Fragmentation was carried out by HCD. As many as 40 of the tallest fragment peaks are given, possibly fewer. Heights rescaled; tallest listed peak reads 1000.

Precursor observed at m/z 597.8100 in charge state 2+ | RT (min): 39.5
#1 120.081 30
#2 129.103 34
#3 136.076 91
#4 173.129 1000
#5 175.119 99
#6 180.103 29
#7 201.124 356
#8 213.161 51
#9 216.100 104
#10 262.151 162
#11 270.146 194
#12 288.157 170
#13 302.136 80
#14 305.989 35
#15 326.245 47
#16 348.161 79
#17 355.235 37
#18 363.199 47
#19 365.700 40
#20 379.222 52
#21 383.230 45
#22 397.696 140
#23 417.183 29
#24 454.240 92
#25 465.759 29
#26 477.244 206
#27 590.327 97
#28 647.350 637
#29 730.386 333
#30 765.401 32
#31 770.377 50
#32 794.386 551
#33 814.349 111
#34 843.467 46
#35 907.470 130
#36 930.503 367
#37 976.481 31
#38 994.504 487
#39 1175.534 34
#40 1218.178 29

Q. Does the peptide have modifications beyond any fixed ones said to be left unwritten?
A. Yes, it bears oxidation on M5.

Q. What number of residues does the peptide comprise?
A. It has 11 residues.

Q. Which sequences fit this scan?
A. SISIM[Oxidation]GLNTSR
Confidence: 90%

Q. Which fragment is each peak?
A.
173.129: a2
647.350: y6
794.386: y7
994.504: y9
930.503: y9-CH4SO
201.124: b2
730.386: y7-CH4SO
477.244: y4
270.146: b3-H2O
288.157: b3
262.151: y2
397.696: y7^2+
907.470: y8
216.100: internal NT
175.119: y1
590.327: y5
454.240: y8^2+
348.161: internal SIM[Oxidation]
363.199: y3
843.467: y8-CH4SO
383.230: b4-H2O
365.700: y7-CH4SO^2+
976.481: y9-H2O

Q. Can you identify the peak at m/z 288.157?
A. The annotation at m/z 288.157 is b3, which stands for the first 3 residues (SIS), charge 1+.